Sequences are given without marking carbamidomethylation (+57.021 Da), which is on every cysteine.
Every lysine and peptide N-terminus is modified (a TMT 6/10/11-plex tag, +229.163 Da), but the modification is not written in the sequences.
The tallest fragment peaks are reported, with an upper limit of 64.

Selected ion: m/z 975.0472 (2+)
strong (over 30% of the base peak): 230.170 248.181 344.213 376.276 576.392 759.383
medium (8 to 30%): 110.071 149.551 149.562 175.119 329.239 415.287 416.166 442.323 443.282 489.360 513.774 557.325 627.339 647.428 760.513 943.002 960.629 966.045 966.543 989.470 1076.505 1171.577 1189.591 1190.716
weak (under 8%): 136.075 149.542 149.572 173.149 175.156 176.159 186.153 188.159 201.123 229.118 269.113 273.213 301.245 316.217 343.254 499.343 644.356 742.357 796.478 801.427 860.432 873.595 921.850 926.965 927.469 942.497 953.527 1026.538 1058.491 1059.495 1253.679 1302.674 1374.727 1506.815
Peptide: NVNSDTESILASLK (0.99)
Molecular formula: C78[13C]8H147N19[15N]2O29
Monoisotopic mass: 1948.0883 Da
Precursor error: -4.3 ppm
Matched intensity: 65%
Precursor neutral mass: 1948.080 Da
Order not shown by the fragments: none
Assignments: 201.123 SI internal, 230.170 cleaved tag, 316.217 a1, 344.213 b1, 376.276 y1, 415.287 a2, 443.282 b2, 489.360 y2, 557.325 b3, 576.392 y3, 644.356 b4, 647.428 y4, 742.357 b5-NH3, 759.383 b5, 760.513 y5, 860.432 b6, 873.595 y6, 960.629 y7, 966.045 precursor-H2O++, 966.543 precursor-NH3++, 989.470 b7, 1058.491 b8-H2O, 1059.495 b8-H2O isotope, 1076.505 b8, 1171.577 b9-H2O, 1189.591 b9, 1190.716 y9, 1302.674 b10, 1506.815 y12

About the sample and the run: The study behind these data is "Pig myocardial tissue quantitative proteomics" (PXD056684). The sample was obtained from Sus scrofa domesticus. Myocardial proteins were digested with trypsin on 30K filters and labelled with TMT10plex. Peptides were separated on a 50 cm C18 nano-column with a 300 min gradient and analysed on an Orbitrap Fusion by DDA with HCD fragmentation. The sample: strain: Large White; material: myocardial tissue. Digestion: trypsin. Instrument and fragmentation method: Orbitrap Fusion, HCD.